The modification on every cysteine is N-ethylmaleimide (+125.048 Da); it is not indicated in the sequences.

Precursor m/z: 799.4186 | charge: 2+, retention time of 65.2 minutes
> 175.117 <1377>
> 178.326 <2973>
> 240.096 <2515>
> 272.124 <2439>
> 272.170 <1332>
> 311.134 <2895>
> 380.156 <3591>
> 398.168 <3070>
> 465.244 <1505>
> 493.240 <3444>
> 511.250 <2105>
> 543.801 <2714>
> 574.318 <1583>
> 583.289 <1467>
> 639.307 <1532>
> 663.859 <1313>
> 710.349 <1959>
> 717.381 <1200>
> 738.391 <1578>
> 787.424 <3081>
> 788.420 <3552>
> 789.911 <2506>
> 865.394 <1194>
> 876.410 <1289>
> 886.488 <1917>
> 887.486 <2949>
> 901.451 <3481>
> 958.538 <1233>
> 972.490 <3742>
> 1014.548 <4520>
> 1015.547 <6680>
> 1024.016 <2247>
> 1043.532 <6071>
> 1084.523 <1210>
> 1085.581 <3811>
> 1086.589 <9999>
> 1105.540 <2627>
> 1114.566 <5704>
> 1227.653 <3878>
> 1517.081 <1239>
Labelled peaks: 175.117 y1, 272.124 b3, 272.170 y2, 663.859 y12 2+, 738.391 y6, 901.451 y7, 972.490 y8, 1043.532 y9, 1084.523 b11, 1114.566 y10, 1227.653 y11
Matches:
1. GDVVLAAAYSHELPR (0.99)
Formula: C71H112N20O22 | Mass error: -2.1 ppm | Matched intensity: 28% | Backbone bonds with an ion: 10 of 14 | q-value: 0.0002

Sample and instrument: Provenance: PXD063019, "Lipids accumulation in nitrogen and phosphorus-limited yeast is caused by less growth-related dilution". The study's record names Yarrowia lipolytica and Rhodotorula toruloides. Conditions of this sample: strain: IFO0880; material: cells; method: label-free data-dependent acquisition, Orbitrap Fusion Lumos. Proteolysis was carried out with trypsin. The peptide ions were fragmented by HCD.